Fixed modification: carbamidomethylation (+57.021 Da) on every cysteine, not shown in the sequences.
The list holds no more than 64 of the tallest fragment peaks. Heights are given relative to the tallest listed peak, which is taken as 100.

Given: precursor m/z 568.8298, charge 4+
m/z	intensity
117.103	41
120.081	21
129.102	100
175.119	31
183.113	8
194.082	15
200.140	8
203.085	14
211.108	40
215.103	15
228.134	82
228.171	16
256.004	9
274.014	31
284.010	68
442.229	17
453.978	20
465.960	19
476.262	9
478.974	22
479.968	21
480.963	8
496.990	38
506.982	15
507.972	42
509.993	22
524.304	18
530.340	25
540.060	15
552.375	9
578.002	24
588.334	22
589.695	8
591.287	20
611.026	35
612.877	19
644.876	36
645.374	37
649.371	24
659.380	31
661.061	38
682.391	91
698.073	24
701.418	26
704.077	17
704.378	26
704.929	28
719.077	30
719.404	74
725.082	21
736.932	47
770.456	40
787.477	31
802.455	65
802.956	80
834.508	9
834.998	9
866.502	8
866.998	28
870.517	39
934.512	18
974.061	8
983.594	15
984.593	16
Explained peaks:
175.119 y1
530.340 y4
659.380 y5
787.477 y6
934.512 y7
524.304 y8++
588.334 y9++
644.876 y10++
701.418 y11++
736.932 y12++
802.455 y13++
866.502 y14++
578.002 y14+++
611.026 y15+++
649.371 y16+++
682.391 y17+++
725.082 y18+++
228.134 b2
442.229 b4
770.456 y6-NH3
870.517 y7-CH4SO
983.594 y8-CH4SO
612.877 y10-CH4SO++
834.508 y14-CH4SO++
211.108 b2-NH3
200.140 a2
203.085 internal-MA
215.103 internal-VD
228.171 internal-VK
645.374 y10++ isotope
802.956 y13++ isotope
984.593 y8-CH4SO isotope
Likeliest peptide: VQVDVKMAILQIM[Oxidation]KELNKR (99%)
PTMs: oxidation on M13; Elemental formula: C99H178N28O28S2; Cleavages seen: 16 of 18; Protein match: Transcription intermediary factor 1-beta (TRIM28, Q13263); Location: 291-309; Residues whose order the peaks leave open: L16-K18

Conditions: The material is from Homo sapiens. The digest was prepared with trypsin. Fragmentation | HCD.